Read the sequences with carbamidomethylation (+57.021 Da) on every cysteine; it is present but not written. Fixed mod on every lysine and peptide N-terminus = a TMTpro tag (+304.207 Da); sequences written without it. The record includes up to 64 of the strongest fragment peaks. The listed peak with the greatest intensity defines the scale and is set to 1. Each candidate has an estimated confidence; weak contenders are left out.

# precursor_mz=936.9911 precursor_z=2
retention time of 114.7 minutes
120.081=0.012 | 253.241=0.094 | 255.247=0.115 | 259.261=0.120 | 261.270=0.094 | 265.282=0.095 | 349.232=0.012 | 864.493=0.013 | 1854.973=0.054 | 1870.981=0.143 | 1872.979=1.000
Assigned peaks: 120.08 immonium F, 864.49 y8, 1872.98 p
Candidate peptides:
1. CSQLTDVGFTTLAR [low]
Precursor neutral mass: 1871.968 Da

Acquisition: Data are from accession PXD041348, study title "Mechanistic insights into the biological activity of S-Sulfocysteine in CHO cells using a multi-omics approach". The sample material stems from Cricetulus griseus. Experimental condition: run type: fraction series; strain: CHO-K1 GS; material: cells; extract: tryptic peptides, high pH reversed-phase fraction; fraction: fraction 3. The enzyme used for digestion was trypsin. Acquisition was done on timsTOF Pro.